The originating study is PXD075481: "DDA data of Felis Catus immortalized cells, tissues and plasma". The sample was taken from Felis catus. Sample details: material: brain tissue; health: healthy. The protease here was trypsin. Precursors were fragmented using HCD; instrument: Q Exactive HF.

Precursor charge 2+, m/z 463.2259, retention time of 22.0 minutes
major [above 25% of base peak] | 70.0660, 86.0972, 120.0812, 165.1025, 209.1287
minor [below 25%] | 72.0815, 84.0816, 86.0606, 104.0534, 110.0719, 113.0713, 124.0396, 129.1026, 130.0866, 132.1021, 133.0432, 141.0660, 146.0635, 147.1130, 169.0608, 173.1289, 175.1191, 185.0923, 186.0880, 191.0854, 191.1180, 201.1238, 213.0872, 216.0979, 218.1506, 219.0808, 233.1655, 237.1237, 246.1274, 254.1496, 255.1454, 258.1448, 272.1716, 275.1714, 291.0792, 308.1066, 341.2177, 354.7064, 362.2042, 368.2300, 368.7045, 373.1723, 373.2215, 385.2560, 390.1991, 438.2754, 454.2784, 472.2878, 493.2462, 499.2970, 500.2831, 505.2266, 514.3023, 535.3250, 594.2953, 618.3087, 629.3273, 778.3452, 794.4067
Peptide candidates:
#1 MSLTMSQK (confidence 0.99)
Chemical formula: C37H68N10O13S2
Monoisotopic mass: 924.4409 Da
Explained intensity: 26%
Backbone bonds with an ion: 7 of 7
Measured neutral mass: 924.437 Da
Order not shown by the fragments: none
Peak annotations:
147.1130,y1 +K
275.1714,y2 +Q
362.2042,y3 +S
493.2462,y4 +M
594.2953,y5 +T
794.4067,y7 +SL
219.0808,b2 +MS
129.1026,y1-18
130.0866,y1-17
258.1448,y2-17
191.0854,a2
84.0816,immonium K-17
86.0972,immonium L/I
104.0534,immonium M